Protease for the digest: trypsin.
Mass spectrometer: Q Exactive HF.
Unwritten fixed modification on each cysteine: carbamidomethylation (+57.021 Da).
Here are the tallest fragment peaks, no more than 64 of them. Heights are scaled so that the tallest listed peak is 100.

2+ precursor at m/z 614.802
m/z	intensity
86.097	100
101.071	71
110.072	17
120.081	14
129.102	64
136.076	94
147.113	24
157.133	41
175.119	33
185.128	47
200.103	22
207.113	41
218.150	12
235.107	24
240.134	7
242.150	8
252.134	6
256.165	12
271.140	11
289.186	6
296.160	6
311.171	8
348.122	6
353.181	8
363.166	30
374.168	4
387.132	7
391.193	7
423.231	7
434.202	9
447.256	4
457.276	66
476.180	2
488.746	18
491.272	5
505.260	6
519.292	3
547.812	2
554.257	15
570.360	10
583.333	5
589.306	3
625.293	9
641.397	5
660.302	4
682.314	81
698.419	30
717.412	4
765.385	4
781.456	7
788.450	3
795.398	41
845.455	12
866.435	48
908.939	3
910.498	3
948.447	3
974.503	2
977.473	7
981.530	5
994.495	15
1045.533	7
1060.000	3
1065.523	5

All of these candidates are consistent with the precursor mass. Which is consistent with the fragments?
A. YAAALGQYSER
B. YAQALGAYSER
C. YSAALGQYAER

Choose B, YAQALGAYSER. Count of matched b and y ions: 7 for A, 12 for B and 2 for C.

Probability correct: 99%
Ions assigned:
86.10 immonium L/I
101.07 immonium Q
136.08 immonium Y
157.13 internal AL-CO
175.12 y1
185.13 internal AL
200.10 internal AQ
207.11 a2
235.11 b2
242.15 internal ALG
271.14 internal AQA
363.17 b3
374.17 y3-NH3
391.19 y3
434.20 b4
488.75 y9-H2O++
554.26 y4
625.29 y5
682.31 y6
795.40 y7
866.44 y8
977.47 y9-NH3
994.50 y9
1065.52 y10